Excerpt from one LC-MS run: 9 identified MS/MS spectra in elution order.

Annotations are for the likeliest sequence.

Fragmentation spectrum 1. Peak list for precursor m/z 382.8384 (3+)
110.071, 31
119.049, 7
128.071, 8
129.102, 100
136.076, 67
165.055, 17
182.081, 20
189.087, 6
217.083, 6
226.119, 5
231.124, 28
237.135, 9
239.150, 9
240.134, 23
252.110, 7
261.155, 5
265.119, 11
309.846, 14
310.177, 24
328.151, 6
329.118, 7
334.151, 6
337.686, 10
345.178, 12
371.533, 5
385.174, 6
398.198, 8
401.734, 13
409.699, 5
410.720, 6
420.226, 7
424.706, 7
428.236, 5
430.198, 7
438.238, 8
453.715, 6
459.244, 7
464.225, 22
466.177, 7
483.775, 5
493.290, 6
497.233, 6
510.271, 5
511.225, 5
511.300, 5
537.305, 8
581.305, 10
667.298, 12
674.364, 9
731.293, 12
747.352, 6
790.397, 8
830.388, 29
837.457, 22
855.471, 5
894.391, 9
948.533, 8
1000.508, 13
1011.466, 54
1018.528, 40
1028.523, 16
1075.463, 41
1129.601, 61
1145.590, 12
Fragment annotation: 182.081 = y1, 329.118 = y2, 466.177 = y3, 731.293 = y5, 430.198 = y6++, 1075.463 = y8, 409.699 = b7++, 265.119 = y2-CH4SO, 667.298 = y5-CH4SO, 398.198 = y6-CH4SO++, 1011.466 = y8-CH4SO, 110.071 = Imm-H, 136.076 = Imm-Y
Best candidate: ASEKHQHM[Oxidation]Y (prob. 99%)
Share of listed intensity explained: 29%
Probable co-eluting peptide: KTDKHVQKY [z=3] - 310.177 = y2, 345.178 = b3, 438.238 = y3, 537.305 = y4, 674.364 = y5, 837.457 = b7, 1018.528 = y8

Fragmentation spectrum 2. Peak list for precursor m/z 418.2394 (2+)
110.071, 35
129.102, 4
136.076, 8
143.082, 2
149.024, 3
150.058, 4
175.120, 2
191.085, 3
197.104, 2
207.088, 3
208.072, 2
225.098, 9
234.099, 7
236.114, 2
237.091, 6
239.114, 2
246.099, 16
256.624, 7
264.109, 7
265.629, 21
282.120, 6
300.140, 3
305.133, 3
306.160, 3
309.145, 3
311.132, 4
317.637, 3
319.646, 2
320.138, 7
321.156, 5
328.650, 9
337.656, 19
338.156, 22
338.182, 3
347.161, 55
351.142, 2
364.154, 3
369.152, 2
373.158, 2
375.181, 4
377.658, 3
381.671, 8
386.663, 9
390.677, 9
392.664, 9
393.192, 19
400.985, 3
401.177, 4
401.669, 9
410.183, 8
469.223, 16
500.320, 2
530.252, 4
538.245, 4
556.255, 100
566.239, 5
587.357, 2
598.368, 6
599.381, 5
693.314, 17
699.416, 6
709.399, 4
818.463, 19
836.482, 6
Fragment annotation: 150.058 = y1, 237.091 = y2, 500.320 = b5, 599.381 = b6
Best candidate: KTKAAVSM (prob. 85%)
Share of listed intensity explained: 3%

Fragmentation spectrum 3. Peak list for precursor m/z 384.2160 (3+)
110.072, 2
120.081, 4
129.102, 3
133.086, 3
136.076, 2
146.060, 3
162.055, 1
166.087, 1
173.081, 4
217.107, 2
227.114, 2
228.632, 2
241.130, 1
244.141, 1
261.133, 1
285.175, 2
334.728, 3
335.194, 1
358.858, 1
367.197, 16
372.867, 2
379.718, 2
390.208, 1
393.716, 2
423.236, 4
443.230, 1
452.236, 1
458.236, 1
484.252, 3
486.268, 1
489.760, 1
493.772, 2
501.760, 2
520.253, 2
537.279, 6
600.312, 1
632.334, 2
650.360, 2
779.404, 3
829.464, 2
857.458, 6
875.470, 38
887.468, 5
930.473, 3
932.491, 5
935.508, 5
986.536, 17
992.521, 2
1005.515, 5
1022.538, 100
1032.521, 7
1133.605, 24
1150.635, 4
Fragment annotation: 166.087 = y1, 423.236 = y3, 537.279 = y4, 650.360 = y5, 779.404 = y6, 390.208 = y6++, 935.508 = y7, 1022.538 = y8, 520.253 = y4-NH3, 1005.515 = y8-NH3, 484.252 = b4-NH3, 1150.635 = p, 244.141 = internal SR, 486.268 = internal SREL, 120.081 = Imm-F
Best candidate: KSRELNTRF (prob. 99%)
Share of listed intensity explained: 45%

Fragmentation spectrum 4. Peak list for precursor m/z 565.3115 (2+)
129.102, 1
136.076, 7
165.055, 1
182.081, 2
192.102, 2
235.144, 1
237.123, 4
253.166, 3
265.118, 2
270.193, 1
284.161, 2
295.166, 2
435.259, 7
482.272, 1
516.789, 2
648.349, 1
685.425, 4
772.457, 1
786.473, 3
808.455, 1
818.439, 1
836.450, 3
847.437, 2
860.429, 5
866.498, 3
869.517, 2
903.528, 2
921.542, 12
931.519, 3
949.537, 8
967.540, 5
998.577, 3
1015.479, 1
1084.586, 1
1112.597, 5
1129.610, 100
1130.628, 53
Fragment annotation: 648.349 = y5, 860.429 = y7, 270.193 = b2, 482.272 = b4, 253.166 = b2-NH3, 1129.610 = p
Best candidate: IRPDRQTLM (prob. 90%)
Share of listed intensity explained: 43%

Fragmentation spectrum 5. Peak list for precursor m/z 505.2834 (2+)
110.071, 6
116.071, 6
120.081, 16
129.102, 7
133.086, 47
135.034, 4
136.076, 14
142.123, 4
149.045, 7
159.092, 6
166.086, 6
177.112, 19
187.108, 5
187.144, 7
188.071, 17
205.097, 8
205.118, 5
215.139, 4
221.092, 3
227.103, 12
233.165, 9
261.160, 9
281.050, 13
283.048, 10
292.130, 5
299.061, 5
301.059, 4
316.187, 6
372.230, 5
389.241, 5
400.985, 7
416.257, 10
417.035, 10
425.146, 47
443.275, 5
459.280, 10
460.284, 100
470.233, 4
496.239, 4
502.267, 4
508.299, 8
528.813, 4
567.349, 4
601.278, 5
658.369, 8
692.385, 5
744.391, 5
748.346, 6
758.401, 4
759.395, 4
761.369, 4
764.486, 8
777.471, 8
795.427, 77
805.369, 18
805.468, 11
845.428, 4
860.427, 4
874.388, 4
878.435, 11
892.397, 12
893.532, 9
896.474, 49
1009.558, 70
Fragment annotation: 205.097 = y1, 502.267 = y4, 658.369 = y5, 795.427 = y6, 896.474 = y7, 215.139 = b2, 508.299 = b4, 692.385 = b6, 805.468 = b7, 187.144 = a2, 777.471 = a7, 1009.558 = p, 110.071 = Imm-H, 159.092 = Imm-W
Best candidate: ITHRPSLW (prob. 99%)
Share of listed intensity explained: 33%

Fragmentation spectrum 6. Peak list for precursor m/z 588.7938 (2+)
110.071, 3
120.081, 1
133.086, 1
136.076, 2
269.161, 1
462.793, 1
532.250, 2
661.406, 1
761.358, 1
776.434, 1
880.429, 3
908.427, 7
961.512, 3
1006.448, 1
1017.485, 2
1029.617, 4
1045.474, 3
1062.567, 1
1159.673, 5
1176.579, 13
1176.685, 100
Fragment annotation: 269.161 = y2, 761.358 = b6, 908.427 = b7, 1045.474 = b8, 880.429 = a7, 1017.485 = a8, 1176.579 = p, 110.071 = Imm-H, 120.081 = Imm-F, 136.076 = Imm-Y
Best candidate: YRPNETFHL (prob. 90%)
Share of listed intensity explained: 22%

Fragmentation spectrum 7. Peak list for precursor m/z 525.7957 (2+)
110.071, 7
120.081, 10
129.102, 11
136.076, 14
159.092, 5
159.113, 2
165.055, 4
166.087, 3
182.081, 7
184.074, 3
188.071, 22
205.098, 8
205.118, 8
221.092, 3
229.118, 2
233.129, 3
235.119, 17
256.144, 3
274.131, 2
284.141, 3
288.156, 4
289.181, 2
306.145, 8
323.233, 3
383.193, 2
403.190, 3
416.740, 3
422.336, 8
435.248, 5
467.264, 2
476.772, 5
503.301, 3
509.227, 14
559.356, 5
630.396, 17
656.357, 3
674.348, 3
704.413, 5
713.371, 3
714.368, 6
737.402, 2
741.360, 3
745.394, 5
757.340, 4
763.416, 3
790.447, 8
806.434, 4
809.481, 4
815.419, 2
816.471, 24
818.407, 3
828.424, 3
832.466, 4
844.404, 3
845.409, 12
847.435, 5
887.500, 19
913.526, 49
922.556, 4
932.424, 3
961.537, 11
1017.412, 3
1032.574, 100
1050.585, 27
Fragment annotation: 559.356 = y5, 630.396 = y6, 816.471 = y7, 913.526 = y8, 235.119 = b2, 961.537 = b8, 403.190 = b3-H2O, 674.348 = b6-H2O, 1050.585 = p, 110.071 = Imm-H, 159.092 = Imm-W
Best candidate: HPWASLIRA (prob. 99%)
Share of listed intensity explained: 31%

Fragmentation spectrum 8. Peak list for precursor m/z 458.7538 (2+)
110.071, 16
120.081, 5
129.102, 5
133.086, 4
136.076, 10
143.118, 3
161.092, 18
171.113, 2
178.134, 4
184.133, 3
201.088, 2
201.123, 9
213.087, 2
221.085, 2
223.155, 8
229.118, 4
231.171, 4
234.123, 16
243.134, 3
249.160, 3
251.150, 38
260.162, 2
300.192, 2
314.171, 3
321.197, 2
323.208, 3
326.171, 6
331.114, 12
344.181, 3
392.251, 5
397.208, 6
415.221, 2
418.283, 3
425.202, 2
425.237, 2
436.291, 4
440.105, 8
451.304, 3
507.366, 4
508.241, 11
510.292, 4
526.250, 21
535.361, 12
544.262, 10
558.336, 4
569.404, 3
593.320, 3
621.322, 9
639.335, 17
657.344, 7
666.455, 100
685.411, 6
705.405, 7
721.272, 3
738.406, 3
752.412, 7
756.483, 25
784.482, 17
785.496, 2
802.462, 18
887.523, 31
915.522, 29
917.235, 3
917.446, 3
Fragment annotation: 161.092 = y2, 260.162 = y3, 201.088 = b2, 314.171 = b3, 544.262 = b5, 657.344 = b6, 425.202 = b4-H2O, 526.250 = b5-H2O, 639.335 = b6-H2O, 738.406 = b7-H2O
Best candidate: EAIETIVAA (prob. 90%)
Share of listed intensity explained: 15%

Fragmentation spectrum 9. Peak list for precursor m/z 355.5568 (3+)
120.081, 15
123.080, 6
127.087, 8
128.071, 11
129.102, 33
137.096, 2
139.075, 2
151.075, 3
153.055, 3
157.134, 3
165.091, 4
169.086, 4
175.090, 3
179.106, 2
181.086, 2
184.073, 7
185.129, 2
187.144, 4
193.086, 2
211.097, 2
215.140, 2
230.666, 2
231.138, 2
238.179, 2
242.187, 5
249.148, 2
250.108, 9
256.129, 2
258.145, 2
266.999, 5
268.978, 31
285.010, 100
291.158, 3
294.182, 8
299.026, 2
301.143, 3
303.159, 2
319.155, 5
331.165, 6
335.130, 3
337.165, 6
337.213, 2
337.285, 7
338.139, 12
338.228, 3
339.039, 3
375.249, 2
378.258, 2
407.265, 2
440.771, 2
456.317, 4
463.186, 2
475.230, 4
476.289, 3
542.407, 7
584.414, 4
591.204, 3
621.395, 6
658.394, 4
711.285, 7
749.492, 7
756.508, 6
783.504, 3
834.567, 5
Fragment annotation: 294.182 = y2, 407.265 = y3, 621.395 = y5, 749.492 = y6, 375.249 = y6++, 440.771 = y7++, 476.289 = y8++, 185.129 = b2, 658.394 = b6, 157.134 = a2, 120.081 = Imm-F
Best candidate: IAMKTLLKF (prob. 90%)
Share of listed intensity explained: 13%

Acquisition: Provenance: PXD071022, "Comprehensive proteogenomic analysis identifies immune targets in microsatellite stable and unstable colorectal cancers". Material from Homo sapiens was analysed. Prep note: protease digestion skipped. Measured on Orbitrap Ascend.